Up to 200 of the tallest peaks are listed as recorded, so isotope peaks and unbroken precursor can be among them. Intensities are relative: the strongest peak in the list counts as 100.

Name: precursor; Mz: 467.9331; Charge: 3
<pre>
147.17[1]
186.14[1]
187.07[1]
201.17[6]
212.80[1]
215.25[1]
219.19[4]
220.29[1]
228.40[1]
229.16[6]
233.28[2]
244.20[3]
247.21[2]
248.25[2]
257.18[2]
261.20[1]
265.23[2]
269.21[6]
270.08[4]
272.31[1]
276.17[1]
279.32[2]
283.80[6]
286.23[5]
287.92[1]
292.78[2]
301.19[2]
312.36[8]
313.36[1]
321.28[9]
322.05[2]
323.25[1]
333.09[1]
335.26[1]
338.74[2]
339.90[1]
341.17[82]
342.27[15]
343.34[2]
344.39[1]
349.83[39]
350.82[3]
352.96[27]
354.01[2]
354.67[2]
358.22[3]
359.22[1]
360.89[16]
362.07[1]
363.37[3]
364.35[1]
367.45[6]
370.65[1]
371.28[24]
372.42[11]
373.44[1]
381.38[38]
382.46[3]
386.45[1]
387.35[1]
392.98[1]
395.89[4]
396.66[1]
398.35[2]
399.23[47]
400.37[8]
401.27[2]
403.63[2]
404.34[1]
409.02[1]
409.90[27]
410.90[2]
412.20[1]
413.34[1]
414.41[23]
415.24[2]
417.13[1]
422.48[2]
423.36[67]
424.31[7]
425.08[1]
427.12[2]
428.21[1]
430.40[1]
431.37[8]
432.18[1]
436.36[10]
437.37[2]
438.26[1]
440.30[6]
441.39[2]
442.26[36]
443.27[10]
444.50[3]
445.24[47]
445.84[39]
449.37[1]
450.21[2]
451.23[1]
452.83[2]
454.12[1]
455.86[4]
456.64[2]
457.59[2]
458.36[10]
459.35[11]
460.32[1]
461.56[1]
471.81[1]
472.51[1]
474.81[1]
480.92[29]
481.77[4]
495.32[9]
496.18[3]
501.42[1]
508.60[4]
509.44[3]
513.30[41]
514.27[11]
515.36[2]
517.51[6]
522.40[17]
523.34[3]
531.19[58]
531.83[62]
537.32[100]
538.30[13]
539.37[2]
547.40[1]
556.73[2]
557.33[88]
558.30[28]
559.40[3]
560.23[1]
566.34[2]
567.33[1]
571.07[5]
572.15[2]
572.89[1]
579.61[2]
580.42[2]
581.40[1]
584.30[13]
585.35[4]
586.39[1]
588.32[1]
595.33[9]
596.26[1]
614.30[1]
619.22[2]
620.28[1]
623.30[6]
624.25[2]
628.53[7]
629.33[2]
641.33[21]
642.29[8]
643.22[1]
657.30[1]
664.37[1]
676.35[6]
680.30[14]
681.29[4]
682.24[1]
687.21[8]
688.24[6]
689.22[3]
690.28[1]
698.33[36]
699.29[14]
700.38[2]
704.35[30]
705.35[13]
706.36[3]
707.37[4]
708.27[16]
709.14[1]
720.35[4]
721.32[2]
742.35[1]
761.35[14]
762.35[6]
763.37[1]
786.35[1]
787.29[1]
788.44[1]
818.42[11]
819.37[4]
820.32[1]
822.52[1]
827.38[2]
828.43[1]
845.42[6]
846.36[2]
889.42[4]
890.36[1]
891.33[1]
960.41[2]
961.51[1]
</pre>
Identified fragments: 244.20 is y2, 341.17 is y3, 442.26 is y4, 513.30 is y5, 584.30 is y6, 641.33 is y7, 321.28 is y7^2, 698.33 is y8, 349.83 is y8^2, 845.42 is y9, 423.36 is y9^2, 371.28 is b3, 458.36 is b4, 557.33 is b5, 704.35 is b6, 352.96 is b6^2, 761.35 is b7, 381.38 is b7^2, 818.42 is b8, 409.90 is b8^2, 889.42 is b9, 445.24 is b9^2, 480.92 is b10^2, 531.19 is b11^2, 495.32 is y5-H2O, 566.34 is y6-H2O, 414.41 is y9-H2O^2, 436.36 is b9-H2O^2, 522.40 is b11-H2O^2, 443.27 is y4 iso1, 496.18 is y5-H2O iso1, 514.27 is y5 iso1, 558.30 is b5 iso1, 585.35 is y6 iso1, 642.29 is y7 iso1, 699.29 is y8 iso1, 705.35 is b6 iso1, 762.35 is b7 iso1, 819.37 is b8 iso1, 846.36 is y9 iso1, 890.36 is b9 iso1
Peptide call: RLTSVFGGAATPPK
Probability correct: 0.99
Alternative assignments: none
Formula: C63H104N18O18
Theoretical neutral mass: 1400.7776 Da
Precursor error: -0.1 ppm
Share of listed intensity explained: 58%
Bond coverage: 10 of 13
Protein: Phosphoribulokinase (KP509_37G044300, A0A8T2Q8H4)
Protein positions: 86-99
Species: Ceratopteris richardii
Observed mass: 1400.777 Da

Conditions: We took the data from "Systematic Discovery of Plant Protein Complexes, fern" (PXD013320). The sample analysed here came from Ceratopteris richardii. Experimental condition: run type: fraction series; material: frond extract; extract: native extract, size exclusion chromatography. Proteins were subjected to digestion with trypsin. Data acquired on Orbitrap Fusion. Low-resolution MS/MS; allow 0.5 m/z on fragment masses.